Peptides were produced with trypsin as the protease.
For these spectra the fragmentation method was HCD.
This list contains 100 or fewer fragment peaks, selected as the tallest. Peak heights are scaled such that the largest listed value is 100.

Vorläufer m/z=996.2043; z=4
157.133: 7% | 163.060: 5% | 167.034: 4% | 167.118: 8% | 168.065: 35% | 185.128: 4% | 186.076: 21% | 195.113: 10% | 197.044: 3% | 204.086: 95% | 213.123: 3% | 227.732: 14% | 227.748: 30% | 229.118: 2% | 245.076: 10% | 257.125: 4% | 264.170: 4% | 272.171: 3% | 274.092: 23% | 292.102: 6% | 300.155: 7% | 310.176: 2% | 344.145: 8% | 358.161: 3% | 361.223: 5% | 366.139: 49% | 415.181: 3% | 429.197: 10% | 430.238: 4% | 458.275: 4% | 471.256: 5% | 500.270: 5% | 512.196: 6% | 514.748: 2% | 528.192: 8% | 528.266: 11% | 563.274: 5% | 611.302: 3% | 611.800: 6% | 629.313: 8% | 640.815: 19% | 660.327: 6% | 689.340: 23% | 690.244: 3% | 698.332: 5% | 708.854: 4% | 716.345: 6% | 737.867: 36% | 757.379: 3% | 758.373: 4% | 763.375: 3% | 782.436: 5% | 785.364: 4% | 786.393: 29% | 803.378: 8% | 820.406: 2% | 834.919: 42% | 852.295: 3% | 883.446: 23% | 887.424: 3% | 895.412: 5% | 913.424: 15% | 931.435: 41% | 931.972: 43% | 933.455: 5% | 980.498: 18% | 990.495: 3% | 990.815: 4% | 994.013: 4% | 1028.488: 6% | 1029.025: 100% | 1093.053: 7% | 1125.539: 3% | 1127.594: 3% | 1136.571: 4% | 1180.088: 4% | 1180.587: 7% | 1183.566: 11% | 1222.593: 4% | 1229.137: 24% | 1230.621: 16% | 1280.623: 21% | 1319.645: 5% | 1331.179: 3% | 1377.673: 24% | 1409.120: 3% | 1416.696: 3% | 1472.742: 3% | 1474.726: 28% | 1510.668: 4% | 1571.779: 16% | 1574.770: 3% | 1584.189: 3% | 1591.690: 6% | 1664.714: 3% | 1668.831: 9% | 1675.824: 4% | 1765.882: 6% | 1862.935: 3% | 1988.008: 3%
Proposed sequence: ITQQPLTPASQVNLTC[+57.0215]QVQK plus an N-glycan near 1728 Da; its composition is open (90%)
Measured neutral mass: 3980.788 Da
Explained peaks: y6 at 763.375, y8 at 990.495, y13 at 1472.742, b4 at 471.256, b7 at 782.436, b17-H2O at 1862.935, HexNAc-2H2O at 168.065, HexNAc-H2O at 186.076, HexNAc at 204.086, HexHexNAc at 366.139, HexHexNAcFuc at 512.196, Hex2HexNAc at 528.192, Y0²⁺ at 1127.594, Y1²⁺ at 1229.137